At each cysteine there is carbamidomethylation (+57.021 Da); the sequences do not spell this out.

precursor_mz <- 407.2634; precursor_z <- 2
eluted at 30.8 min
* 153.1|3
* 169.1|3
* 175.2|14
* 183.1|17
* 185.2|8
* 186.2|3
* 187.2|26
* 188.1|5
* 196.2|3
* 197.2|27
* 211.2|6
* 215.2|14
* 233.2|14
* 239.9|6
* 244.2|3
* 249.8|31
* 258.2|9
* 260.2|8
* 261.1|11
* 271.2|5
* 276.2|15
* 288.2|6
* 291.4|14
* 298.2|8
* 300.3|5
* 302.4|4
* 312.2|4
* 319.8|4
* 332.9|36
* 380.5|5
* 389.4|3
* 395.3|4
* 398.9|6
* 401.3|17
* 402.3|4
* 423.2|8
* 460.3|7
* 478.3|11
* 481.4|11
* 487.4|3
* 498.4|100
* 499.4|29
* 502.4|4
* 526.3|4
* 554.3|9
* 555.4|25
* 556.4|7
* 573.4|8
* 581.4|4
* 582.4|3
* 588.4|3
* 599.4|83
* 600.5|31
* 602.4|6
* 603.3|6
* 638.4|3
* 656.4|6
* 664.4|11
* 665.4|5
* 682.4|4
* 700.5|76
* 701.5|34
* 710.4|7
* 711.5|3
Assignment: LTTPLIR
Estimated confidence: medium
Other possibilities: ITTPLIR (very low)
Fragment matches under the best match:
mz,ion
498.4,y4
599.4,y5
700.5,y6
701.5,y6 iso1
249.8,y4++
600.5,y5 iso1
499.4,y4 iso1
197.2,b2-H2O
187.2,a2
401.3,y3
175.2,y1
291.4,y5-H2O++
215.2,b2
481.4,y4-NH3
298.2,b3-H2O
271.2,y2-NH3
682.4,y6-H2O
526.3,b5
402.3,y3 iso1
581.4,y5-H2O
395.3,b4-H2O

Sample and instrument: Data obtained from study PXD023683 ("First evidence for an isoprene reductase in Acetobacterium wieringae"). Sample conditions: organism: enrichment culture (Acetobacterium wieringae and Comamonas sp.); material: cells; medium: H2/bicarbonate minimal medium; treatment: isoprene; time: 10 days. Protease for the digest: trypsin. Instrument: Orbitrap Fusion Lumos, HCD. Low-resolution MS/MS; allow 0.5 m/z on fragment masses.